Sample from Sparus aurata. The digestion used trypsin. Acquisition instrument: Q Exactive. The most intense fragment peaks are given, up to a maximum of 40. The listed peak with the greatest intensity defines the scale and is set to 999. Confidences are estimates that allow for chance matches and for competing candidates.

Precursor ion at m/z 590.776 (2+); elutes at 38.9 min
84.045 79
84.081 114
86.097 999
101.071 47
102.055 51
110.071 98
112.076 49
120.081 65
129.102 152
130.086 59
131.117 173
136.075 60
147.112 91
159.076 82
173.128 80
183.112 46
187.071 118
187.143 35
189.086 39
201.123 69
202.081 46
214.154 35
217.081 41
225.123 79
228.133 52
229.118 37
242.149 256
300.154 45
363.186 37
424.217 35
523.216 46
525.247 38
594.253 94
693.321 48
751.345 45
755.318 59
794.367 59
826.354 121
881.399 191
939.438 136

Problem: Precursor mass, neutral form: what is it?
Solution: 1179.537 Da; that is (m/z − 1.00728) times 2.

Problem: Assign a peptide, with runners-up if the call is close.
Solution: DAISTVAC(+57.02)SEK - highly likely, 90%

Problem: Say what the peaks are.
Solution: {"84.045": "imm(E-H2O)", "84.081": "imm(K-NH3)", "86.097": "imm(L/I)", "102.055": "imm(E)", "129.102": "y1-H2O", "130.086": "y1-NH3", "147.112": "y1", "159.076": "a2", "173.128": "int. IS-CO", "183.112": "int. IS-H2O", "187.071": "b2", "189.086": "int. ST", "201.123": "int. IS", "217.081": "int. SE", "300.154": "b3", "363.186": "y3", "523.216": "y4", "594.253": "y5", "693.321": "y6", "794.367": "y7", "881.399": "y8"}
Probably mixed in: LQIASDENYK, charge 2, m/z 590.80; its peaks: b2 242.149, y3 424.217, y6 755.318, y7 826.354, y8 939.438